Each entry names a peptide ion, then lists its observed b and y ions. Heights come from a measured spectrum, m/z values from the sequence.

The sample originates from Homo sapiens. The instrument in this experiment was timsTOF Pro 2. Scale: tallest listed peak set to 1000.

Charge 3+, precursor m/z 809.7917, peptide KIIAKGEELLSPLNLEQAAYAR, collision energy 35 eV
```text
242.186  370 (b2+)
246.156  398 (y2+)
355.270  213 (b3+)
409.219  241 (y3+)
426.307  259 (b4+)
461.243  241 (y8++)
480.257  454 (y4+)
491.800  370 (b9++)
518.265  509 (y9++)
548.342  352 (b10++)
551.294  657 (y5+)
554.402  593 (b5+)
591.858  796 (b11++)
623.333  463 (y11++)
640.385  546 (b12++)
666.849  370 (y12++)
679.352  472 (y6+)
696.927  685 (b13++)
723.391  315 (y13++)
740.466  546 (b7+)
753.948  463 (b14++)
779.933  194 (y14++)
808.395  1000 (y7+)
810.490  917 (b15++)
869.509  278 (b8+)
875.011  889 (b16++)
921.479  407 (y8+)
974.559  102 (b18++)
982.593  222 (b9+)
1010.078  843 (b19++)
1035.522  454 (y9+)
1037.052  102 (y19++)
1093.594  241 (y20++)
1095.677  306 (b10+)
1150.136  222 (y21++)
1182.709  370 (b11+)
1245.659  463 (y11+)
1332.691  111 (y12+)
1392.846  102 (b13+)
```

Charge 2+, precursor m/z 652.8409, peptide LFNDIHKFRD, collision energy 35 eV
```text
261.160  268 (b2+)
375.203  524 (b3+)
437.214  293 (y3+)
490.230  305 (b4+)
565.309  659 (y4+)
702.368  1000 (y5+)
740.373  281 (b6+)
815.452  329 (y6+)
930.479  683 (y7+)
1044.522  256 (y8+)
1191.591  134 (y9+)
```

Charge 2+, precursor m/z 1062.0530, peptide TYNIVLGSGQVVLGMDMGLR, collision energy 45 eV
```text
345.224  573 (y3+)
379.161  510 (b3+)
476.265  667 (y4+)
492.245  656 (b4+)
591.292  438 (y5+)
591.314  667 (b5+)
704.398  531 (b6+)
722.332  260 (y6+)
761.419  302 (b7+)
779.354  1000 (y7+)
848.451  115 (b8+)
892.438  104 (y8+)
991.506  260 (y9+)
1033.531  365 (b10+)
1090.575  271 (y10+)
1132.600  135 (b11+)
1218.633  240 (y11+)
1231.668  115 (b12+)
1275.655  250 (y12+)
1344.752  219 (b13+)
1362.687  115 (y13+)
1419.708  583 (y14+)
1532.792  385 (y15+)
1532.814  146 (b15+)
1631.861  104 (y16+)
```

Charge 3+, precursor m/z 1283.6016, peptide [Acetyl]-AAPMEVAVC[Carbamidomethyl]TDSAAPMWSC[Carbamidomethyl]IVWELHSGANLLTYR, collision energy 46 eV
```text
542.228  263 (b5+)
641.296  456 (b6+)
712.333  368 (b7+)
811.402  438 (b8+)
1217.096  1000 (y20++)
1331.649  456 (y23++)
```